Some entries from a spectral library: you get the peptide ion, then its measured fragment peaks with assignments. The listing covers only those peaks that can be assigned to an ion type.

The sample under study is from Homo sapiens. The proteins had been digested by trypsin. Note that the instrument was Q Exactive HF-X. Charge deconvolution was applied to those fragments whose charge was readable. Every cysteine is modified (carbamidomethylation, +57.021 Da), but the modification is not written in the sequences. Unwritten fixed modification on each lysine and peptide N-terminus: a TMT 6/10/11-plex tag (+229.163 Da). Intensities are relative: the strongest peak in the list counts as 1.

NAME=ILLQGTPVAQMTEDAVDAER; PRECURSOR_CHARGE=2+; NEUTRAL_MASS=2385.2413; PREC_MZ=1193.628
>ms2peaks
101.07, 0.02 = Imm-Q
112.09, 0.03 = Imm-R-NH3
158.09, 0.05 = y1-NH3
169.13, 0.05 = int. PV-CO
173.09, 0.01 = int. AE-CO
175.12, 0.40 = y1
187.07, 0.02 = int. DA
197.13, 0.04 = int. PV
200.10, 0.03 = int. AQ
201.09, 0.03 = int. AE
230.17, 0.86 = intact tag
242.15, 0.02 = int. LQ
268.17, 0.05 = int. PVA
286.14, 0.03 = int. DAV
287.14, 0.05 = y2-NH3
304.16, 0.04 = y2
315.26, 0.51 = a1
316.11, 0.02 = int. EDA
343.25, 1.00 = b1
346.12, 0.02 = int. TED
358.17, 0.05 = y3-NH3
375.20, 0.94 = y3
396.22, 0.07 = int. PVAQ
417.16, 0.01 = int. TEDA
428.34, 0.10 = a2
456.34, 0.97 = b2
473.20, 0.05 = y4-NH3
477.17, 0.02 = int. MTED
490.23, 0.09 = y4
527.27, 0.03 = int. PVAQM
541.43, 0.09 = a3
569.42, 0.56 = b3
589.29, 0.04 = y5
660.33, 0.73 = y6
669.49, 0.08 = a4
697.48, 0.35 = b4
754.50, 0.26 = b5
758.33, 0.02 = y7-NH3
775.36, 0.13 = y7
827.56, 0.17 = a6
837.54, 0.06 = b6-H2O
855.55, 0.36 = b6
904.40, 0.04 = y8
934.59, 0.02 = b7-H2O
1005.45, 0.07 = y9
1023.68, 0.03 = a8
1051.67, 0.10 = b8
1122.71, 0.07 = b9
1136.49, 0.06 = y10
1247.53, 0.03 = y11-NH3
1250.77, 0.05 = b10
1264.55, 0.05 = y11
1335.59, 0.11 = y12
1434.66, 0.02 = y13
1514.69, 0.03 = y14-NH3
1531.71, 0.44 = y14
1632.76, 0.05 = y15
1689.78, 0.24 = y16
1726.93, 0.03 = b14
1800.81, 0.11 = y17-NH3
1817.84, 0.09 = y17
1930.92, 0.12 = y18
2012.06, 0.01 = b17
2044.01, 0.11 = y19
2386.25, 0.45 = p
Confidence in the match: 99%

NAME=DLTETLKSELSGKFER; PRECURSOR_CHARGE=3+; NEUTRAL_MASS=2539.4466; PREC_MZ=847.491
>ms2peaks
120.08, 0.02 = Imm-F
175.12, 0.10 = y1
230.17, 0.23 = intact tag
304.16, 0.01 = y2
345.20, 0.10 = b1
430.29, 0.02 = a2
451.23, 0.01 = y3
458.28, 0.03 = b2
559.33, 0.02 = b3
688.37, 0.03 = b4
789.42, 0.02 = b5
865.51, 0.01 = y5
952.54, 0.02 = y6
1065.63, 0.04 = y7
1259.76, 0.04 = b7
1281.70, 0.04 = y9
1346.80, 0.01 = b8
1447.84, 0.01 = a9
1475.84, 0.03 = b9
1638.96, 0.03 = y10
1675.95, 0.02 = b11
1752.05, 0.01 = y11
1853.09, 0.03 = y12
1982.14, 0.02 = y13
2083.19, 0.03 = y14
2196.27, 0.07 = y15
2366.34, 0.02 = b15
2540.46, 1.00 = p
Confidence in the match: 99%

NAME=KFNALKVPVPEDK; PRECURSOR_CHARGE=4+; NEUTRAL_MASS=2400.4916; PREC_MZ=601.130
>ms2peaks
120.08, 0.07 = Imm-F
230.17, 0.99 = intact tag
294.22, 0.05 = b1++
376.28, 0.60 = y1
491.30, 0.14 = y2
559.43, 0.04 = a1
620.35, 0.12 = y3
717.40, 0.83 = y4
820.55, 0.03 = a3
848.54, 0.09 = b3
891.58, 0.05 = b10++
913.52, 0.20 = y6
919.58, 0.11 = b4
1004.67, 0.03 = a5
1032.66, 0.12 = b5
1201.25, 0.39 = p++
1361.92, 0.12 = a6
1389.92, 0.73 = b6
1460.99, 0.41 = a7
1482.93, 0.03 = y9
1488.99, 1.00 = b7
1558.05, 0.05 = a8
1586.04, 0.04 = b8
1657.11, 0.35 = a9
1685.11, 0.55 = b9
1911.21, 0.03 = b11
2026.24, 0.03 = b12
Confidence in the match: 99%

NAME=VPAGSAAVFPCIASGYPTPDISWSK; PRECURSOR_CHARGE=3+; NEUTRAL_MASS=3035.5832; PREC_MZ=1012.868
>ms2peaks
120.08, 0.18 = Imm-F
133.04, 0.05 = Imm-C(cam)
136.08, 0.12 = Imm-Y
159.09, 0.02 = Imm-W
169.10, 0.02 = int. PA
171.11, 0.08 = int. AV
181.10, 0.03 = int. PT-H2O
185.09, 0.03 = int. PD-CO
199.11, 0.10 = int. PT
201.12, 0.03 = int. IS
213.09, 0.19 = int. PD
226.12, 0.03 = int. PAG
230.10, 0.15 = int. PC-CO
230.17, 0.42 = intact tag
245.13, 0.03 = int. FP
258.09, 0.55 = int. PC
274.12, 0.05 = int. SW
301.24, 0.11 = a1
313.15, 0.02 = int. PAGS
326.17, 0.09 = int. PDI
329.24, 0.35 = b1
371.17, 0.28 = int. PCI
376.28, 0.25 = y1
384.19, 0.03 = int. PAGSA
405.16, 0.09 = int. FPC
411.19, 0.06 = int. PTPD
413.20, 0.05 = int. PDIS
442.21, 0.17 = int. PCIA
455.23, 0.10 = int. PAGSAA
463.31, 0.35 = y2
497.33, 0.04 = b3
529.24, 0.03 = int. PCIAS
554.35, 0.03 = b4
586.27, 0.02 = int. PCIASG
623.37, 0.06 = b5-H2O
641.38, 0.11 = b5
649.39, 0.24 = y3
684.43, 0.03 = a6
694.41, 0.16 = b6-H2O
712.42, 0.38 = b6
736.42, 0.41 = y4
755.46, 0.05 = a7
783.46, 0.94 = b7
849.50, 0.23 = y5
854.53, 0.06 = a8
882.53, 1.00 = b8
964.53, 0.05 = y6
1001.60, 0.07 = a9
1029.59, 0.84 = b9
1043.57, 0.03 = y7-H2O
1061.58, 0.53 = y7
1162.63, 0.08 = y8
1241.67, 0.05 = y9-H2O
1259.68, 0.67 = y9
1286.68, 0.05 = b11
1422.75, 0.06 = y10
1479.77, 0.05 = y11
1566.80, 0.05 = y12
1637.84, 0.03 = y13
Confidence in the match: 99%

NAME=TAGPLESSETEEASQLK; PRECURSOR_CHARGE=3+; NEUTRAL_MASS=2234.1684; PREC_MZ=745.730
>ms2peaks
101.07, 0.04 = Imm-Q
102.05, 0.18 = Imm-E
199.07, 0.09 = int. ES-H2O
201.09, 0.04 = int. EA
203.10, 0.06 = int. ET-CO
213.09, 0.13 = int. ET-H2O
216.10, 0.06 = int. SQ
217.08, 0.06 = int. ES
230.17, 0.66 = intact tag
231.10, 0.16 = int. ET
241.08, 0.05 = int. EE-H2O
259.09, 0.07 = int. EE
331.22, 0.10 = b1
342.13, 0.05 = int. ETE-H2O
360.14, 0.10 = int. ETE
376.28, 1.00 = y1
402.25, 0.12 = b2
459.28, 0.40 = b3
489.36, 0.64 = y2
556.33, 0.25 = b4
599.41, 0.05 = y3-H2O
600.39, 0.09 = y3-NH3
617.42, 0.19 = y3
641.42, 0.15 = a5
669.41, 0.65 = b5
704.45, 0.45 = y4
770.46, 0.08 = a6
775.49, 0.22 = y5
798.46, 0.78 = b6
867.48, 0.17 = b7-H2O
885.49, 0.33 = b7
904.53, 0.11 = y6
954.51, 0.16 = b8-H2O
972.52, 0.12 = b8
1033.57, 0.05 = y7
1073.57, 0.06 = a9
1083.55, 0.08 = b9-H2O
1101.56, 0.29 = b9
1134.62, 0.05 = y8
1184.60, 0.14 = b10-H2O
1202.61, 0.16 = b10
1313.64, 0.06 = b11-H2O
1332.69, 0.64 = y10-H2O
1460.69, 0.03 = b12
Confidence in the match: 99%